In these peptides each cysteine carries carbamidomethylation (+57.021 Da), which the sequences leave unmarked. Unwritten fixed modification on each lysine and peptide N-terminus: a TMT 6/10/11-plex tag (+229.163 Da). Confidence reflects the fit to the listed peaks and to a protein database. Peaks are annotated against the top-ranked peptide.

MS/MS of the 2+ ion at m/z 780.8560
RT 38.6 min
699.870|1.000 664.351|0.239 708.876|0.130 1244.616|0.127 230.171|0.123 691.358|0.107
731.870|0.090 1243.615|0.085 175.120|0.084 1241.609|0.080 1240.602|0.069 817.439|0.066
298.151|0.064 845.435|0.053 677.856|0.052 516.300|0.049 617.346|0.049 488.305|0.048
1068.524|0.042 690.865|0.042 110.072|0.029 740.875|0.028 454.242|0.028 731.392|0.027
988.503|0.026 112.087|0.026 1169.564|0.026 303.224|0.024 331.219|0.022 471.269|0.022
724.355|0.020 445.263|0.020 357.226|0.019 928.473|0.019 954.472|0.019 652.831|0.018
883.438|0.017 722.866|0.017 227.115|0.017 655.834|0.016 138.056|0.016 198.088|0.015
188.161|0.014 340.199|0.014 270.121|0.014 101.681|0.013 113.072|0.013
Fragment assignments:
- y1 +R, 175.120
- b1 +T, 331.219
- b2 +N, 445.263
- b3 +A, 516.300
- b4 +T, 617.346
- b5 +N, 731.392
- b6 +N, 845.435
- y3-H3PO4, 357.226
- y4-H3PO4, 471.269
- b7-CH4SO, 928.473
- a1, 303.224
- a3, 488.305
- a6, 817.439
- prec-H3PO4 2+, 731.870
- imm R-NH3, 112.087
- cleaved tag, 230.171
Plausible peptides:
#1 TNATNNM(ox)NLS(ph)R (very strong, 99%)
Mods: oxidation on M7 and phosphorylation on S10; Calculated monoisotopic mass: 1559.6966 Da; Share of listed intensity explained: 24%; Backbone bonds with an ion: 7 of 10; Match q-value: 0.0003; Species: Mus musculus; Precursor neutral mass: 1559.697 Da; Order not fixed by the main ion series: M7-S10

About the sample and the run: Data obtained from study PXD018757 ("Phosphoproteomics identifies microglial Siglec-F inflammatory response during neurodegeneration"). Biological source: Mus musculus. Sample details: method: TMT labelled, phosphopeptide enrichment, LC-MS/MS. The peptides come from proteins digested with trypsin. Which fragmentation method? HCD.